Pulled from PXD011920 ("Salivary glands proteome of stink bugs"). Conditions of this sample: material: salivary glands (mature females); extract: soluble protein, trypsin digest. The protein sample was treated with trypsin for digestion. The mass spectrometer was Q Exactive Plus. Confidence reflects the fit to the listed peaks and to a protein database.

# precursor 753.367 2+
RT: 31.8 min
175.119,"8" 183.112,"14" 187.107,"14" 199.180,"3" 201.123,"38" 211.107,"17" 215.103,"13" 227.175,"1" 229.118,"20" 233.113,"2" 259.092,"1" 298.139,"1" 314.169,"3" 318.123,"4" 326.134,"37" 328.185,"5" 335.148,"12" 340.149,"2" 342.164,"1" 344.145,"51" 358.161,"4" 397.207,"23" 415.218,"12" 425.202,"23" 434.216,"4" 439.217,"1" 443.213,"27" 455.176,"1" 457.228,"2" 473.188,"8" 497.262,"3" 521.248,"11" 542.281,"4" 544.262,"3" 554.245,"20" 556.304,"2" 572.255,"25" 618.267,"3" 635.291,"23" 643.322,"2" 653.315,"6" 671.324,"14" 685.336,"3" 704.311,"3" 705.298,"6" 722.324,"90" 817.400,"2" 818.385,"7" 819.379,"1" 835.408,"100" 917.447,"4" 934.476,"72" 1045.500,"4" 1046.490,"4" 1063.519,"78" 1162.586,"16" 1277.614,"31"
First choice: EVDVEVISNSVC(cam)R
Chance of being right: 0.99
Mods: carbamidomethylation on C12; Intensity explained: 91%; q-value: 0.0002; Observed mass: 1504.719 Da; Residues whose order the peaks leave open: E1-V2
Annotated peaks: 835.41: y7; 722.32: y6; 1063.52: y9; 934.48: y8; 344.15: b3; 201.12: a2; 326.13: b3-18; 1277.61: y11; 443.21: b4; 572.26: b5; 635.29: y5; 425.20: b4-18; 229.12: b2; 554.25: b5-18; 211.11: b2-18; 1162.59: y10; 671.32: b6; 187.11: SV internal; 215.10: VD internal; 415.22: a4; 335.15: y2; 521.25: y4; 175.12: y1; 818.39: y7-17; 705.30: y6-17; 653.32: b6-18; 328.19: VEV internal; 1046.49: y9-17; 434.22: y3; 1045.50: y9-18; 318.12: y2-17; 917.45: y8-17; 544.26: a5; 704.31: y6-18; 618.27: y5-17; 314.17: VDV internal; 817.40: y7-18